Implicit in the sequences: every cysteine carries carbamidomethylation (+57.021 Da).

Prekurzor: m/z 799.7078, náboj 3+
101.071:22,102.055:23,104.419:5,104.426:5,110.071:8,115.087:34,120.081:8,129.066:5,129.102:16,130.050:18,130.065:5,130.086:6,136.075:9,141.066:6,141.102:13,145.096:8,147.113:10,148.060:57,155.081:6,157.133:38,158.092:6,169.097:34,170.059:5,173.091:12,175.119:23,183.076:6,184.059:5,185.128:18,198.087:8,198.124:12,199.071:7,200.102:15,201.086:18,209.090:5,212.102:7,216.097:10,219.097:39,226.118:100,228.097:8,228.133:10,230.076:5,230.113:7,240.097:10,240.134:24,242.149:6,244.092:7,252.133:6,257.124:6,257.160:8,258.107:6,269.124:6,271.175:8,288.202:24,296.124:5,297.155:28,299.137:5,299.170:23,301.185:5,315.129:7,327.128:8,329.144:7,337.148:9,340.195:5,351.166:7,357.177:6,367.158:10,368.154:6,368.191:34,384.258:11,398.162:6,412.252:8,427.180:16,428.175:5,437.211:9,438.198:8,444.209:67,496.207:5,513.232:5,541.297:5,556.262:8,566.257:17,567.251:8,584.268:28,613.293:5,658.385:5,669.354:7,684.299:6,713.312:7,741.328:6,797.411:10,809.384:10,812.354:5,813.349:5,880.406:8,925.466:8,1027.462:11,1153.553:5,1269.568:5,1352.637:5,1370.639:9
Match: AIGGIEQQQSGTAEPAAQSEPQAE
Match probability: 0.99
Also possible: nothing close
Modifications: none
Chemical formula: C98H157N29O41
Error: -3.2 ppm
Protein match: Polyribonucleotide nucleotidyltransferase (pnp, Q7WCQ0)
Position in protein: 696-719
Species: Bordetella bronchiseptica
Neutral mass: 2396.102 Da
Assigned peaks: y1 = 148.060, y2 = 219.097, y4 = 444.209, y10 = 1027.462, b2 = 185.128, b3 = 242.149, b4 = 299.170, b5 = 412.252, b6 = 541.297, b7 = 669.354, b8 = 797.411, b9 = 925.466, b14 = 1370.639, y1-H2O = 130.050, y2-H2O = 201.086, y3-H2O = 329.144, y4-NH3 = 427.180, b12-NH3 = 1153.553, b14-H2O = 1352.637, a2 = 157.133, a4 = 271.175, a5 = 384.258, internal-GTA-H2O = 212.102, internal-IGG = 228.133, internal-GTA = 230.113, internal-PAA = 240.134, internal-PQA = 297.155, internal-GGIE = 357.177, internal-PAAQ = 368.191, internal-PAAQSE = 584.268, Imm-Q = 101.071, Imm-E = 102.055

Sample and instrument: Source species: Bordetella bronchiseptica. Sample conditions: material: cells; medium: Stainer-Scholte medium. Cleavage enzyme: trypsin. Analysis was carried out on Q Exactive.